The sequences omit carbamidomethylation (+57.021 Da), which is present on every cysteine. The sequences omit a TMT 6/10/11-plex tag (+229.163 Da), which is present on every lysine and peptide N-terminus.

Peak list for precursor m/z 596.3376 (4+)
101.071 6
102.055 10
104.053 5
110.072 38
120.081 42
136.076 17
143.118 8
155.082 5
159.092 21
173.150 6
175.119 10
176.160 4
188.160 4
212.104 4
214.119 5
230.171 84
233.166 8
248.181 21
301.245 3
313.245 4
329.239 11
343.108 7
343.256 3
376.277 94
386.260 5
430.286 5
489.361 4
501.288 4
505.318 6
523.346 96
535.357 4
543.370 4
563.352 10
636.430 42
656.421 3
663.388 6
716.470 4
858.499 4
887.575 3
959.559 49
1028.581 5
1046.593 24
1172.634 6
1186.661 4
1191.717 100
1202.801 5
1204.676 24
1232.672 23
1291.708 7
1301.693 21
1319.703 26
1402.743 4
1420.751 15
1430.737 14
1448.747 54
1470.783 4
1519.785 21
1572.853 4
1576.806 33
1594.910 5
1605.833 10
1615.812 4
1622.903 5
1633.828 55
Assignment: KEQDSWSEAGGILFK
Probability: 99%
Other possibilities: none in contention
Calculated monoisotopic mass: 2381.3199 Da
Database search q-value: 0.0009
From protein: Chromatin assembly factor 1 subunit A (CHAF1A, Q13111)
Position in protein: 220-234
Precursor neutral mass: 2381.321 Da
What each peak is: 101.071 (imm Q); 102.055 (imm E); 120.081 (imm F); 159.092 (imm W); 230.171 (cleaved tag); 376.277 (y1+); 523.346 (y2+); 636.430 (y3+); 716.470 (b2+); 959.559 (b4+); 1028.581 (b5-H2O+); 1046.593 (b5+); 1204.676 (a6+); 1232.672 (b6+); 1291.708 (a7+); 1301.693 (b7-H2O+); 1319.703 (b7+); 1420.751 (a8+); 1430.737 (b8-H2O+); 1448.747 (b8+); 1519.785 (b9+); 1576.806 (b10+); 1605.833 (a11+); 1615.812 (b11-H2O+); 1633.828 (b11+)

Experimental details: The biological material was derived from Homo sapiens. Conditions of this sample: strain: iPSC line with NKX2-1 GFP and SFTPC tdTomato reporters; material: iPSC-derived alveolar epithelial type 2 cells; genotype: doxycycline-inducible KRAS G12D in AAVS1; extract: whole proteome; tmt mix: doxycycline vs vehicle. Cleaved with trypsin. Acquisition was done on Q Exactive HF-X. The peak lists were processed by MaxQuant, which moves fragments of known charge to their 1+ m/z.